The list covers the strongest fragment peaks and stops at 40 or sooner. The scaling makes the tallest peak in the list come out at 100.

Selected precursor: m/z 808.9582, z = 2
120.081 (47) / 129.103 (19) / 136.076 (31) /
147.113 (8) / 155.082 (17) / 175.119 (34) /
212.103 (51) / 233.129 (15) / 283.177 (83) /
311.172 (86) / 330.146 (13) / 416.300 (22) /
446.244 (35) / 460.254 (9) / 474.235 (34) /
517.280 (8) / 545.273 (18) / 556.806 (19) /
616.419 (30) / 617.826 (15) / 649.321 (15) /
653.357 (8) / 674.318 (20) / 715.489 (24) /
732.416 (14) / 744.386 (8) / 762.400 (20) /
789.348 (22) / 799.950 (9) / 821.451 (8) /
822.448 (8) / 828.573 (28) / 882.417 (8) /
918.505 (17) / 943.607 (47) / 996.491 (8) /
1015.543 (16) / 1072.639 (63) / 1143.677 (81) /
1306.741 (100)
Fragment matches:
imm Y	136.076
b(2)	155.082
y(1)	175.119
b(3)	212.103
a(4)	283.177
b(4)	311.172
y(3)	416.300
a(5)	446.244
b(5)	474.235
a(6)	517.280
b(6)	545.273
y(5)	616.419
b(7)	674.318
y(6)	715.489
b(8)	789.348
precursor-H2O 2+	799.950
y(7)	828.573
y(8)	943.607
y(9)	1072.639
y(10)	1143.677
y(11)	1306.741
Candidate peptides:
  PGGVYAEDIVSIIKR | 0.99
Monoisotopic mass: 1615.8934 Da
Backbone bonds with an ion: 11 of 14
Organism: Homo sapiens
Residues whose order the peaks leave open: P1-G2, S11-I12, I13-K14

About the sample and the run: Derived from Homo sapiens. Fragmented by HCD.